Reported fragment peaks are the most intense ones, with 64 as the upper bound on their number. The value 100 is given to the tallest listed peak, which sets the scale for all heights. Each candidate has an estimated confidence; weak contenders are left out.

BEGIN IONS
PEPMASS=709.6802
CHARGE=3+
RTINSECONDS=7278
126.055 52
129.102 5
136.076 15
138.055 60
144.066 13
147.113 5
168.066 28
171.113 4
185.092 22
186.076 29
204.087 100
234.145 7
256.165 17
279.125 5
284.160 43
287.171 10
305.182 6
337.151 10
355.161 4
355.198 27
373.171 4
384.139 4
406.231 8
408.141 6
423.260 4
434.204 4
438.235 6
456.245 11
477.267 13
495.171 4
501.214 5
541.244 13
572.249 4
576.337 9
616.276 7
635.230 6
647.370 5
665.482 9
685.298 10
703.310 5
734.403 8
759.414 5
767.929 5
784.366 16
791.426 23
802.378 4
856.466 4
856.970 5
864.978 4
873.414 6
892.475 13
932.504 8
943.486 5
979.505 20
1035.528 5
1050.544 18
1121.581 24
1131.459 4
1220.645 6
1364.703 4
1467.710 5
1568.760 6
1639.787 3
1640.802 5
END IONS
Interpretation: [Acetyl]-M[Oxidation]AAVATC[Carbamidomethyl]GSVAASTGSAVATASK (0.90)
Modifications: acetylation on the N-terminus, oxidation on M1 and carbamidomethylation on C7; Calculated monoisotopic mass: 2125.9984 Da; Precursor mass error: +9.6 ppm; Intensity explained: 23%; Bond coverage: 15 of 22
Peaks accounted for: 147.113 -> y1, 234.145 -> y2, 305.182 -> y3, 406.231 -> y4, 477.267 -> y5, 576.337 -> y6, 647.370 -> y7, 734.403 -> y8, 791.426 -> y9, 892.475 -> y10, 979.505 -> y11, 1050.544 -> y12, 1121.581 -> y13, 1220.645 -> y14, 1364.703 -> y16, 129.102 -> y1-H2O, 287.171 -> y3-H2O, 438.235 -> b5-CH4SO

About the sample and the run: The sample derives from Homo sapiens. Conditions of this sample: material: cells; strain: 143B.TK- and its rho0 derivative (mixed); method: SILAC labelling, Q Exactive; silac mix: rho0 cells versus parental 143B.TK- cells. Peptides were generated by digestion with trypsin. Fragmentation was done with HCD.